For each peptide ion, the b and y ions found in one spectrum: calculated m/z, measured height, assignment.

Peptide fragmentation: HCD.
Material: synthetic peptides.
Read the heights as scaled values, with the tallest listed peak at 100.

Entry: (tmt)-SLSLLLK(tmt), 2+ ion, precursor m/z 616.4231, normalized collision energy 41
317.202 76 b1
376.276 97 y1
430.286 47 b2
489.360 68 y2
517.318 97 b3
602.444 59 y3
630.402 100 b4
715.528 30 y4
743.486 93 b5
802.560 39 y5
856.570 39 b6
915.644 17 y6

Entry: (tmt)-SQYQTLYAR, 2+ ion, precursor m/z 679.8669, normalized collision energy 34
175.119 100 y1
317.202 50 b1
445.261 25 b2
608.324 25 b3
736.383 50 b4
837.430 50 b5
914.473 25 y7
950.514 75 b6
1042.532 25 y8
1113.578 25 b7
1184.615 25 b8

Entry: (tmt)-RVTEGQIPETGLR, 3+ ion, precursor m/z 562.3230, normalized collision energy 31
175.119 15 y1
193.639 2 b1++
288.203 1 y2
293.697 2 b3++
336.687 38 y6++
345.224 2 y3
358.219 11 b4++
386.729 5 b5++
393.229 3 y7++
446.272 23 y4
450.759 60 b6++
507.301 57 b7++
555.827 2 b8++
575.315 8 y5
620.348 22 b9++
670.872 4 b10++
672.367 100 y6
699.383 16 b11++
715.430 1 b4
755.925 8 b12++
772.451 2 b5
785.452 7 y7
900.510 24 b6
913.510 1 y8
970.532 6 y9
1013.594 12 b7

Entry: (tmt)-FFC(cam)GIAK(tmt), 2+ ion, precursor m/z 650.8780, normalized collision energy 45
376.276 100 y1
377.239 70 b1
447.313 52 y2
524.307 25 b2
560.397 9 y3
617.418 25 y4
684.338 29 b3
741.359 47 b4
777.449 19 y5
854.443 18 b5
925.480 9 b6

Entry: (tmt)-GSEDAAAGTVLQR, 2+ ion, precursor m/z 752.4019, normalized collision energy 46
175.119 62 y1
287.192 15 b1
303.178 9 y2
374.224 12 b2
416.262 8 y3
503.266 15 b3
515.330 5 y4
616.378 3 y5
618.293 100 b4
673.399 5 y6
689.330 64 b5
744.436 4 y7
760.367 57 b6
815.473 5 y8
831.405 20 b7
886.510 25 y9
888.426 27 b8
989.474 10 b9
1001.537 4 y10
1088.542 1 b10
1130.580 1 y11
1217.612 1 y12

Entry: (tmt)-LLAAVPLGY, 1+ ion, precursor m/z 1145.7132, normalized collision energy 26
343.254 2 b1
449.239 4 y4
456.338 4 b2
527.375 7 b3
548.308 1 y5
598.413 30 b4
697.481 100 b5
907.618 5 b7
964.639 3 b8

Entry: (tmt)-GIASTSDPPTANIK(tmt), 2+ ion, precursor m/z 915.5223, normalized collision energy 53
287.192 100 b1
376.276 16 y1
400.276 39 b2
471.313 21 b3
489.360 4 y2
558.345 10 b4
603.403 1 y3
659.393 3 b5
674.440 1 y4
861.452 4 b7